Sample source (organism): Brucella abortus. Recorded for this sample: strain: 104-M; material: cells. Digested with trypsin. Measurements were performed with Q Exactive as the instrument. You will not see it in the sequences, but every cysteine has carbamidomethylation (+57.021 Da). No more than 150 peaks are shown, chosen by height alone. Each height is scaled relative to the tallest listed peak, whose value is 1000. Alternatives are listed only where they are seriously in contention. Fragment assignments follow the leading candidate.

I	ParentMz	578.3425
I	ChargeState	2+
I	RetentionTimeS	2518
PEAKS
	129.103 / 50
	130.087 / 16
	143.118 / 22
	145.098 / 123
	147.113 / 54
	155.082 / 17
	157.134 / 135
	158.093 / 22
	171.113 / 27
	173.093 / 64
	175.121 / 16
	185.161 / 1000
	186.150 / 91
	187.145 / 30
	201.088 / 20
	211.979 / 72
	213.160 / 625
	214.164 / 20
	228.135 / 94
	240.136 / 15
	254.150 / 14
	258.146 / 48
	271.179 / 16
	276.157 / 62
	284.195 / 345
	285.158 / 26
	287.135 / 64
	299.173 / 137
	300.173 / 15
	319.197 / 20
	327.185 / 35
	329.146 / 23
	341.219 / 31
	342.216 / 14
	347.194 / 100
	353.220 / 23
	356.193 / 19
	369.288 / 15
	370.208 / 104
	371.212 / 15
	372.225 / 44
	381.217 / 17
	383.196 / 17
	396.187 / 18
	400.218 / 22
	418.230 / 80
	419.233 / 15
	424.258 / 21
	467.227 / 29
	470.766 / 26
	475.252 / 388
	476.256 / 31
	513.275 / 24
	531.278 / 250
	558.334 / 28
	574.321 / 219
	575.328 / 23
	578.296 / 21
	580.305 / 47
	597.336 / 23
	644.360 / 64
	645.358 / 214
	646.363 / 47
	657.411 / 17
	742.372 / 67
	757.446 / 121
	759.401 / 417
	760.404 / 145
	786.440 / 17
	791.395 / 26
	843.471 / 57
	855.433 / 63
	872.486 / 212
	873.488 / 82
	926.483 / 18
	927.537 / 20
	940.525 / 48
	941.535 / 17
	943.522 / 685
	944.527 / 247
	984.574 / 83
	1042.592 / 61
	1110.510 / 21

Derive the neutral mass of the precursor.
It comes to 1154.670 Da, via (m/z − 1.00728) × 2.

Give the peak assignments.
147.113 [y1] | 276.157 [y2] | 347.194 [y3] | 418.230 [y4] | 475.252 [y5] | 574.321 [y6] | 645.358 [y7] | 759.401 [y8] | 872.486 [y9] | 943.522 [y10] | 1042.592 [y11] | 213.160 [b2] | 284.195 [b3] | 129.103 [y1-18] | 130.087 [y1-17] | 258.146 [y2-18] | 400.218 [y4-18] | 742.372 [y8-17] | 143.118 [int(VA-28)] | 171.113 [int(VA)] | 173.093 [int(AE-28)] | 201.088 [int(AE)] | 228.135 [int(LN)] | 285.158 [int(NAV)] | 299.173 [int(ALN)] | 329.146 [int(GAAE)] | 370.208 [int(ALNA)] | 214.164 [b2+i] | 300.173 [int(ALN)+i] | 371.212 [int(ALNA)+i] | 419.233 [y4+i] | 476.256 [y5+i] | 575.328 [y6+i] | 646.363 [y7+i] | 760.404 [y8+i] | 873.488 [y9+i] | 944.527 [y10+i]

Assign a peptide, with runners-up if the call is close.
LVALNAVGAAEK
Confidence: almost certain
Next best: none

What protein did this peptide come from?
D-erythritol 1-phosphate dehydrogenase (eryB, Q2YIQ2), residues 157 to 168.

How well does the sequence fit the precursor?
Compared with the calculated m/z (578.3402), the error amounts to +3.9 ppm.

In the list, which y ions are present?
y1, y2, y3, y4, y5, y6, y7, y8, y9, y10 and y11.

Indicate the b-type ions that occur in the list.
b2 and b3.